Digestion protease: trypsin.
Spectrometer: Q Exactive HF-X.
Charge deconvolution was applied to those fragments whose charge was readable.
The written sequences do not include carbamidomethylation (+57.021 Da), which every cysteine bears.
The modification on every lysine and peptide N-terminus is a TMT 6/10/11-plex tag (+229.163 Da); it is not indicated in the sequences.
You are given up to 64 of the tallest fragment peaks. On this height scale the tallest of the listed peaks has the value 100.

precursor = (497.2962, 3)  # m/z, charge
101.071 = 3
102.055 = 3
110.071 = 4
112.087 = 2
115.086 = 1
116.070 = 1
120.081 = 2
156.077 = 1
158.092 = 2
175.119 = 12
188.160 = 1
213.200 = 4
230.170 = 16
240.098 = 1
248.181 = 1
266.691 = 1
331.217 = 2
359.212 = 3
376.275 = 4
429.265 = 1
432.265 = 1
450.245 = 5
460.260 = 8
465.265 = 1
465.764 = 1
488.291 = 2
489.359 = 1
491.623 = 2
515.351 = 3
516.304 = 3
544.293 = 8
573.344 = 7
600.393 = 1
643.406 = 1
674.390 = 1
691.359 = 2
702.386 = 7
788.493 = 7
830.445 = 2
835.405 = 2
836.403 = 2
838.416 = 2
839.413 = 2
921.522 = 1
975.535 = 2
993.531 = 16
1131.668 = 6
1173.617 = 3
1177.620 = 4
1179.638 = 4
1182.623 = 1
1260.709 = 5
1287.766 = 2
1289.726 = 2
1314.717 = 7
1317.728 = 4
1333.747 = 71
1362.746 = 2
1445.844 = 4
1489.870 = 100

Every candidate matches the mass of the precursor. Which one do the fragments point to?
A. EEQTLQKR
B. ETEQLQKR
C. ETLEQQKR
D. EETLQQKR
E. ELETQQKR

(C)
Matched b and y ions stand at 5 for A, 6 for B, 9 for C, 7 for D and 7 for E.

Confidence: confident, 99%
Fragment assignments: 175.119 (y1), 266.691 (y2^2+), 788.493 (y4), 1131.668 (y7), 359.212 (b1), 460.260 (b2), 573.344 (b3), 702.386 (b4), 830.445 (b5), 158.092 (y1-NH3), 515.351 (y2-NH3), 643.406 (y3-NH3), 331.217 (a1), 432.265 (a2), 674.390 (a4), 491.623 (precursor-NH3^3+), 1489.870 (precursor), 101.071 (imm(Q)), 102.055 (imm(E)), 112.087 (imm(R-NH3)), 230.170 (whole tag)